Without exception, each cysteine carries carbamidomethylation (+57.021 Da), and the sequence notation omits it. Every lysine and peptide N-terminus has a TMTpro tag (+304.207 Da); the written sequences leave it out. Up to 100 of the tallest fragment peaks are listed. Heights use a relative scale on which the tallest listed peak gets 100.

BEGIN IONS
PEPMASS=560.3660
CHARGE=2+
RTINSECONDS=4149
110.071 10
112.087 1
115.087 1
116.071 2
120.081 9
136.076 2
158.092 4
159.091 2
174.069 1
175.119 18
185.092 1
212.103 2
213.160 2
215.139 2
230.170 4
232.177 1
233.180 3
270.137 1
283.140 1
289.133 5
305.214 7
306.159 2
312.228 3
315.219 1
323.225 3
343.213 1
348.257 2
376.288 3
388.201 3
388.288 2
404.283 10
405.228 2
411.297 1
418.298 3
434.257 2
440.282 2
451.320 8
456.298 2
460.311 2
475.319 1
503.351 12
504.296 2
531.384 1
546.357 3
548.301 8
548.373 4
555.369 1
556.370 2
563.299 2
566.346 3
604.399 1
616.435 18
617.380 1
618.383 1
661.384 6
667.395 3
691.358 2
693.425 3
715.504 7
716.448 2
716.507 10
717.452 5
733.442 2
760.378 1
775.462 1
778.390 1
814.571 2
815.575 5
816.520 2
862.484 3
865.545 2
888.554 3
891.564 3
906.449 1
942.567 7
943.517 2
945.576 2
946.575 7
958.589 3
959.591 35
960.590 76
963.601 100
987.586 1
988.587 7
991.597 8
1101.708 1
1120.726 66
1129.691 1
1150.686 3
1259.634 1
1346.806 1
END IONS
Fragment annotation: 112.09 is immonium R-NH3 | 158.09 is y1-NH3 | 175.12 is y1 | 289.13 is y2-NH3 | 305.21 is whole tag | 306.16 is y2 | 376.29 is a1 | 388.20 is y3-NH3 | 404.28 is b1 | 405.23 is y3 | 503.35 is b2 | 504.30 is y4 | 616.44 is b3 | 617.38 is y5 | 715.50 is b4 | 716.45 is y6 | 814.57 is b5
Possible identities:
#1 VVIVVMR [0.90]
#2 VVLVVMR [0.05]
Mass alone cannot separate the I and L versions.
Modified residues: only the fixed ones | Chemical formula: C45[13C]7H95N11[15N]2O11S | Monoisotopic mass: 1118.7170 Da | Precursor mass error: +0.4 ppm | Matched intensity: 17% | Backbone bonds with an ion: 6 of 6 | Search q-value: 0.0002 | Neutral mass: 1118.717 Da | Residues whose order the peaks leave open: none

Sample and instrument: organism=Rattus norvegicus. The sample: material: hippocampus; time: aged (70 weeks old at start); tmt mix: ethanol gavage and water gavage rats; fraction: 20. Enzyme: trypsin. Acquisition instrument: Q Exactive HF.